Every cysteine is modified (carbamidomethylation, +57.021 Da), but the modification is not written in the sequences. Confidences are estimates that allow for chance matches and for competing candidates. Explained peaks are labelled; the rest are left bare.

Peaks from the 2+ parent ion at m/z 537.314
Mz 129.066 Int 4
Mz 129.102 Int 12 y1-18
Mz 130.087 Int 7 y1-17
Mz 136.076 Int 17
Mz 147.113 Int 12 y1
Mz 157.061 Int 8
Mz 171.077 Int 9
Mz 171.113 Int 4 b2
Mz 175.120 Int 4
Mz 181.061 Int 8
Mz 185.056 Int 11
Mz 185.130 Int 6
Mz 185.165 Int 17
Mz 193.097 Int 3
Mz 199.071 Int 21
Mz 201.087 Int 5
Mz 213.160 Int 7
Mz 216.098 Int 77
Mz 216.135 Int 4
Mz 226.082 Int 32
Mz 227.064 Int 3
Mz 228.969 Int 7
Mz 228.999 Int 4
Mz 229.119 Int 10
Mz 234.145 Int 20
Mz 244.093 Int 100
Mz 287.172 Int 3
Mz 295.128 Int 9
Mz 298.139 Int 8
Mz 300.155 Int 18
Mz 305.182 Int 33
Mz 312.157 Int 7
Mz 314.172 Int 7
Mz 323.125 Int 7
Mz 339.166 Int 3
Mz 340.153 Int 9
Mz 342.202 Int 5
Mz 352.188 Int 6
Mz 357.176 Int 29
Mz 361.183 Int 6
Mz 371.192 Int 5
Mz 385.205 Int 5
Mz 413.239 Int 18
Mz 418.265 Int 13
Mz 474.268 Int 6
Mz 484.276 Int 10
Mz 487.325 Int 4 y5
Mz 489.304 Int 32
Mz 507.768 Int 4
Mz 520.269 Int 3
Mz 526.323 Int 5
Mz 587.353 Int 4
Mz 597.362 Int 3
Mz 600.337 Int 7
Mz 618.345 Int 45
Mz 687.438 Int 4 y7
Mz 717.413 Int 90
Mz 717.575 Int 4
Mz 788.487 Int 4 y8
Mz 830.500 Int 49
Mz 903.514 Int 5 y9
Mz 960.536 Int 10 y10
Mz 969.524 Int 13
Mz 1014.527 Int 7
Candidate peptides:
- LGDTTVLAGVK	90%
Modified residues: none | Molecular formula: C47H84N12O16 | Monoisotopic mass: 1072.6128 Da | Explained intensity: 7% | Bonds covered: 6 of 10 | Precursor neutral mass: 1072.613 Da
Likely also present: NEIVEALASK, charge 2, m/z 537.30; its peaks: 234.145 -> y2 | 244.093 -> b2 | 305.182 -> y3 | 357.176 -> b3 | 418.265 -> y4 | 489.304 -> y5 | 618.345 -> y6 | 717.413 -> y7 | 830.500 -> y8

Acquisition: Experimental condition: organism: Metallosphaera javensis; material: whole cells; treatment: none (host monoculture). Proteins were digested with trypsin. Fragment spectra were generated by HCD and measured on Orbitrap Exploris 480.